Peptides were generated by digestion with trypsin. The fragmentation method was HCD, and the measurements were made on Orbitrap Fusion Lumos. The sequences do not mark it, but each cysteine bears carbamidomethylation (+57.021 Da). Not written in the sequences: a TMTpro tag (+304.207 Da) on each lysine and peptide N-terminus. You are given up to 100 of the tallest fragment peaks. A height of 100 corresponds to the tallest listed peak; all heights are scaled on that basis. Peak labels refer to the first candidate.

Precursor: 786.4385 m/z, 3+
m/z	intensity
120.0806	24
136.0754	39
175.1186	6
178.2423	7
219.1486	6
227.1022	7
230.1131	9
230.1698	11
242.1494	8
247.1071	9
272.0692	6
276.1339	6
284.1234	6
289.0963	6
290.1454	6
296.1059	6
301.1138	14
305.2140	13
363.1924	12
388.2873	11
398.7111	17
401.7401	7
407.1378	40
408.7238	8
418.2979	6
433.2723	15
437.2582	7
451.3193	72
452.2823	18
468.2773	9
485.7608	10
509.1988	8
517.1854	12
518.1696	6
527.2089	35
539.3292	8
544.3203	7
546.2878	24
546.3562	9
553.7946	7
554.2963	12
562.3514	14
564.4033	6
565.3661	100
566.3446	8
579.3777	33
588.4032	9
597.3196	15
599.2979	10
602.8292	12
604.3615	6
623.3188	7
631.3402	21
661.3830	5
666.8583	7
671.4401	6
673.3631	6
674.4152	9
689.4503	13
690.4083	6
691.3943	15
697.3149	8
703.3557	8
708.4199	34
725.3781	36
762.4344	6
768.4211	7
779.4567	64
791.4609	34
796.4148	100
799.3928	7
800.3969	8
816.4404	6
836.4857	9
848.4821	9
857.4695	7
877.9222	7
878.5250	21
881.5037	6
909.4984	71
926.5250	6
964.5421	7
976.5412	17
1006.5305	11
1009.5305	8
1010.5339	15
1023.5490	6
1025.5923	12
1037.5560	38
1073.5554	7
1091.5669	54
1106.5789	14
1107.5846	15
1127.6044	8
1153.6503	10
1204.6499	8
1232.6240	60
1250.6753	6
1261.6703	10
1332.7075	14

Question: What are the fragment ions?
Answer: imm F at 120.0806, int. IGA at 242.1494, int. GAF at 276.1339, int. PEG at 284.1234, int. GQD at 301.1138, intact tag at 305.2140, y1 at 451.3193, b1 at 452.2823, int. PEGQD at 527.2089, y2-NH3 at 562.3514, b2 at 565.3661, y2 at 579.3777, y3-H2O at 690.4083, y3 at 708.4199, y4-NH3 at 762.4344, y4 at 779.4567, b4 at 791.4609, b5 at 848.4821, y5 at 878.5250, b6 at 976.5412, y6 at 1025.5923, b7-H2O at 1073.5554, b7 at 1091.5669, y8 at 1153.6503, b8 at 1204.6499, b9 at 1261.6703, b10 at 1332.7075

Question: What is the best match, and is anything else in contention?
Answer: FLPEGQDIGAFVAEQK
Confidence: near certain, 99%
Lower-ranked matches: none

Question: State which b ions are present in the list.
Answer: b1, b2, b4, b5, b6, b7, b8, b9 and b10.